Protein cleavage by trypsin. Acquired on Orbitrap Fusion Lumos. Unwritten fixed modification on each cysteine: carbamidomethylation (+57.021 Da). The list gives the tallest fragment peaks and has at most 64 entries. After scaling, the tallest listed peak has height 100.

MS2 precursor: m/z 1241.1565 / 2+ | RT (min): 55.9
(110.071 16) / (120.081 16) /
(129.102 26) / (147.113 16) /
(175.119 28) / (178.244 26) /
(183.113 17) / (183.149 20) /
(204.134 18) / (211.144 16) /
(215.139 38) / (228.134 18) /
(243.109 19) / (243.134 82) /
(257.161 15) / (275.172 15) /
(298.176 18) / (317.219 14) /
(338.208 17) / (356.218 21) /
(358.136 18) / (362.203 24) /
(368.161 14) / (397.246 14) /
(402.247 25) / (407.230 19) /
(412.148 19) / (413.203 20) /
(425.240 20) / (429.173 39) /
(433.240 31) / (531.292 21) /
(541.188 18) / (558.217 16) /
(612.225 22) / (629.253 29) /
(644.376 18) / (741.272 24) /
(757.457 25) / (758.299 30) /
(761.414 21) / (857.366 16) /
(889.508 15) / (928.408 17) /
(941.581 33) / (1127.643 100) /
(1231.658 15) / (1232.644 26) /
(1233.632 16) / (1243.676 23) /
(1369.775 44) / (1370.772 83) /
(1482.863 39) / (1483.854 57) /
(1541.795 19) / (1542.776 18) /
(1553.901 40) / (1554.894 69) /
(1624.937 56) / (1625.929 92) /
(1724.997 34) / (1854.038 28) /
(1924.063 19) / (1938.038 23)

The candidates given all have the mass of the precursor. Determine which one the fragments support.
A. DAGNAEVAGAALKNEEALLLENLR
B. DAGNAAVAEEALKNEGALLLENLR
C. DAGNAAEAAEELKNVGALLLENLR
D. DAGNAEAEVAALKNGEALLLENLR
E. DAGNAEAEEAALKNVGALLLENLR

D fits best.

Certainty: 0.90
What each peak is:
- y10, 1127.64
- y15+i, 1625.93
- y14+i, 1554.89
- y13+i, 1483.85
- y15, 1624.94
- y12, 1369.78
- y14, 1553.90
- y13, 1482.86
- b5, 429.17
- y8, 941.58
- b8, 758.30
- b7, 629.25
- y1, 175.12
- prec-NH3²⁺, 1232.64
- y6, 757.46
- y3, 402.25
- b8-NH3, 741.27
- b7-NH3, 612.23
- internal LLE, 356.22
- y4, 531.29
- b5-NH3, 412.15
- internal AGN, 243.11
- b4, 358.14
- b6-NH3, 541.19
- y5, 644.38
- internal LLE-H2O, 338.21
- b10, 928.41
- b6, 558.22
- b9, 857.37